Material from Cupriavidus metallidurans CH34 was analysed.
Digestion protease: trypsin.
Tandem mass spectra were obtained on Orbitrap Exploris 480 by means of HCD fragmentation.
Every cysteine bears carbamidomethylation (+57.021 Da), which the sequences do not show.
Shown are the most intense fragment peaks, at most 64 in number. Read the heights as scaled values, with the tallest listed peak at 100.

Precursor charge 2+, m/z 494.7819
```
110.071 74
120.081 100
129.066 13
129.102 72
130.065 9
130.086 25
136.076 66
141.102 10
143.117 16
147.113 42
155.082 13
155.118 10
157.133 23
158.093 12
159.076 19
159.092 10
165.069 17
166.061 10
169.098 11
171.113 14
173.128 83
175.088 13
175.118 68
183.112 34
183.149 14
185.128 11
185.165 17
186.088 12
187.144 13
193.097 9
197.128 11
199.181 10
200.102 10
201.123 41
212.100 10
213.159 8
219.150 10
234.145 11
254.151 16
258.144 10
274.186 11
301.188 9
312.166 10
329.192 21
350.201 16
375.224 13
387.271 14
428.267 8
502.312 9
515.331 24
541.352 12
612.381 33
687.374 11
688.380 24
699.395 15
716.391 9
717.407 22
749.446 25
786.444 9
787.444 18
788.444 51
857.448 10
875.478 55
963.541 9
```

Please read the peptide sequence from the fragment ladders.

From precursor m/z 494.7819 and charge 2+, the neutral mass comes to 987.549 Da.

y ions: C-terminus first, starting mass water plus a proton (19.018):
y1 175.118: +156.100 = R
y2 274.186: +99.068 = V
y3 387.271: +113.085 = L/I
y4 515.331: +128.060 = Q
y? 717.407: +202.076 = a gap that could be A + M, or D + S, or T + T
y? 788.444: +71.037 = A
y? 875.478: +87.034 = S
Gap from the last y ion to MH+: 113.08 = L/I

From these steps alone: LSA[gap 202.076]QLVR. L is written for L/I.

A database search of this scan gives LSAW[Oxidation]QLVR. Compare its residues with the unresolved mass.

W[Oxidation] accounts for the 202.076 gap (calc. 202.074).
Total: 987.550 Da calculated, 987.549 Da from the precursor.

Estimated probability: 90%
Peak assignments: 158.093 is y1-NH3, 159.092 is imm(W), 173.128 is a2, 175.118 is y1, 183.112 is b2-H2O, 201.123 is b2, 254.151 is b3-H2O, 274.186 is y2, 387.271 is y3, 515.331 is y4, 717.407 is y5, 788.444 is y6, 857.448 is y7-H2O, 875.478 is y7